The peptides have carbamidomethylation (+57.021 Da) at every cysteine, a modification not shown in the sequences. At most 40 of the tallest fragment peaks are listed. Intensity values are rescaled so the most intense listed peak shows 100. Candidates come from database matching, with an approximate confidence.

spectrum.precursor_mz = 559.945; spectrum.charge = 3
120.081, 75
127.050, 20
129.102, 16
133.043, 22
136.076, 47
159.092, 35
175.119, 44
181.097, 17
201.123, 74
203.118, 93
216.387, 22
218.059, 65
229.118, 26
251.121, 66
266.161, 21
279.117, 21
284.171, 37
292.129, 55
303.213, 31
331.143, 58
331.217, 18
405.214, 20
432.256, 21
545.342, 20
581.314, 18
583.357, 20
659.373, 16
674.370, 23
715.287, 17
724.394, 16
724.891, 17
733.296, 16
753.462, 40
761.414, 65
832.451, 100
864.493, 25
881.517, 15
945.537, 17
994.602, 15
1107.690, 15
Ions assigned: 175.119 y1 +R, 303.213 y2 +K, 432.256 y3 +E, 545.342 y4 +L, 761.414 y6 +SE, 832.451 y7 +A, 945.537 y8 +I, 581.314 y10++ +DT, 218.059 b2 +CG, 331.143 b3 +L, 733.296 b6 +WDT, 715.287 b6-H2O, 133.043 a1, 159.092 W immonium
Interpretation: CGLWDTIASELEKR
Match confidence: 0.99
Elemental formula: C72H116N20O24S; Calculated monoisotopic mass: 1676.8192 Da; Explained intensity: 39%; Cleavages seen: 10 of 13; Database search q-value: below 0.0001; Residues the ladder does not order: C1-G2, D5-T6, S9-E10

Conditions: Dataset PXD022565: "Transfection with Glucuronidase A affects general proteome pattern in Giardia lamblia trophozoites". The sample comes from Giardia duodenalis assemblage B. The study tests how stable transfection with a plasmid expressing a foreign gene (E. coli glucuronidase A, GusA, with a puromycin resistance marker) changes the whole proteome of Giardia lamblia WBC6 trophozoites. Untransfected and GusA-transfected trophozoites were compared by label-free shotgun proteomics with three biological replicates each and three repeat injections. Sample details: strain: WBC6; material: trophozoites; genotype: wild type (untransfected); medium: modified TYI-S-33. Protease: trypsin. Fragment spectra were generated by HCD and measured on Q Exactive HF.